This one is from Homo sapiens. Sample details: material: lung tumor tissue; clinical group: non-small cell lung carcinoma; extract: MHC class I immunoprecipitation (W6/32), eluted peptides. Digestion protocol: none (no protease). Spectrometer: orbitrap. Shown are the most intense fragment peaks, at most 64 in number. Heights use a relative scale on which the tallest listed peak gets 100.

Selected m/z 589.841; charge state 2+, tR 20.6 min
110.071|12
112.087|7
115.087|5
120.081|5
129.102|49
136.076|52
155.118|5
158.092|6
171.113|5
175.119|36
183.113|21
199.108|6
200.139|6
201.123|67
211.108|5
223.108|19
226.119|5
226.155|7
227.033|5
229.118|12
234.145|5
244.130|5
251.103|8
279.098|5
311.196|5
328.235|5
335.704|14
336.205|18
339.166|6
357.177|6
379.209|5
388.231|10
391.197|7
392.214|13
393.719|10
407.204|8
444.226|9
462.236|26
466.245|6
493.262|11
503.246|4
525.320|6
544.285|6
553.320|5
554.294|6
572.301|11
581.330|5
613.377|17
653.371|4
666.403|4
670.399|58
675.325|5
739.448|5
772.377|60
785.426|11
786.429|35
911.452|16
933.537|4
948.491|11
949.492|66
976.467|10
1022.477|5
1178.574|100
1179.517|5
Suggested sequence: EVQRILHQR, almost certain, 99%
PTMs: none; Formula: C50H87N19O14; Theoretical neutral mass: 1177.6680 Da; Explained intensity: 19%; Cleavages seen: 7 of 8; Protein: Golgi apparatus protein 1 (GLG1, Q92896); Location: 617-625; Organism: Homo sapiens
Peak labels:
110.071|12 [Imm-H]
112.087|7 [Imm-R-NH3]
115.087|5 [none]
120.081|5 [none]
129.102|49 [none]
136.076|52 [none]
155.118|5 [none]
158.092|6 [y1-NH3]
171.113|5 [none]
175.119|36 [y1]
183.113|21 [none]
199.108|6 [none]
200.139|6 [none]
201.123|67 [a2]
211.108|5 [b2-H2O]
223.108|19 [none]
226.119|5 [none]
226.155|7 [none]
227.033|5 [none]
229.118|12 [b2]
234.145|5 [none]
244.130|5 [none]
251.103|8 [none]
279.098|5 [none]
311.196|5 [none]
328.235|5 [none]
335.704|14 [none]
336.205|18 [none]
339.166|6 [b3-H2O]
357.177|6 [b3]
379.209|5 [none]
388.231|10 [none]
391.197|7 [none]
392.214|13 [none]
393.719|10 [none]
407.204|8 [none]
444.226|9 [none]
462.236|26 [none]
466.245|6 [none]
493.262|11 [none]
503.246|4 [none]
525.320|6 [y8++]
544.285|6 [none]
553.320|5 [y4]
554.294|6 [none]
572.301|11 [none]
581.330|5 [parent-NH3++]
613.377|17 [none]
653.371|4 [none]
666.403|4 [y5]
670.399|58 [none]
675.325|5 [none]
739.448|5 [b6]
772.377|60 [none]
785.426|11 [none]
786.429|35 [none]
911.452|16 [none]
933.537|4 [y7-NH3]
948.491|11 [none]
949.492|66 [none]
976.467|10 [none]
1022.477|5 [none]
1178.574|100 [none]
1179.517|5 [none]
Probably mixed in: EVYDGPKNVR, charge 2, m/z 588.80; its peaks: y3 (388.231) | y5 (613.377) | y6 (670.399) | y7 (785.426) | y8 (948.491)